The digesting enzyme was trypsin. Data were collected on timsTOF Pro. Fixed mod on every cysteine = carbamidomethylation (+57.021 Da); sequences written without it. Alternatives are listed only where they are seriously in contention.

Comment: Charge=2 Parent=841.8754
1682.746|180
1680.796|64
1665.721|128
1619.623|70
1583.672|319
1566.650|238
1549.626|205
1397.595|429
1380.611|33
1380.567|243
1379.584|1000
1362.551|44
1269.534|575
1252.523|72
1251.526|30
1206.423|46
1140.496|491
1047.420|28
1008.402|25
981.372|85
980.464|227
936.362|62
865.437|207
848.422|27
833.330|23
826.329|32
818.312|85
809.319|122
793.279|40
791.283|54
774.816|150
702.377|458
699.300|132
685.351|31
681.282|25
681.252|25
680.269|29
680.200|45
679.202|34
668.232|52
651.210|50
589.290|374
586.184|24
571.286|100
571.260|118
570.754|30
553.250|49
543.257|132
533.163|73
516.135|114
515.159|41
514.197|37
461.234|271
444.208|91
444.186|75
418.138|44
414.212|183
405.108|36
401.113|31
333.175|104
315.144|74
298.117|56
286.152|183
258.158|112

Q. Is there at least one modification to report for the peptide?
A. No modifications to list.

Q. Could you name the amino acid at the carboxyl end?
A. Lysine [K].

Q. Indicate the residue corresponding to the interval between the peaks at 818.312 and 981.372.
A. Measured gap 163.060 versus residue mass 163.063: a match to tyrosine (Y).

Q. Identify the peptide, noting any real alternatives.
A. VWQECDYLQQADK [confident, 99%]

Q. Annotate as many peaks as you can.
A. y11-H2O at 1379.584, y10 at 1269.534, y9 at 1140.496, y6 at 702.377, y11 at 1397.595, y5 at 589.290, y12 at 1583.672, y4 at 461.234, y11-NH3 at 1380.567, y12-NH3 at 1566.650, y8 at 980.464, y7 at 865.437, b3 at 414.212, b2 at 286.152, p at 1682.746, b4 at 543.257, y11²⁺ at 699.300, a2 at 258.158, y3 at 333.175, y5-H2O at 571.286, y4-NH3 at 444.208, b6 at 818.312, b7 at 981.372, WQE internal at 444.186, WQ internal at 315.144, QECD internal at 533.163, QEC internal at 418.138, ECD internal at 405.108, y6-NH3 at 685.351, y9²⁺ at 570.754, y10-H2O at 1251.526

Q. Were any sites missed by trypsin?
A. Missed sites: 0.

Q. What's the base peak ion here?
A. The annotation at m/z 1379.584 is y11-H2O, which stands for the last 11 residues (QECDYLQQADK), charge 1+ after loss of water.

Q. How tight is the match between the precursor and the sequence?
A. m/z (calc) = 841.8776; error = -2.6 ppm.

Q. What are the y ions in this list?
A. y3, y4, y5, y6, y7, y8, y9, y10, y11 and y12.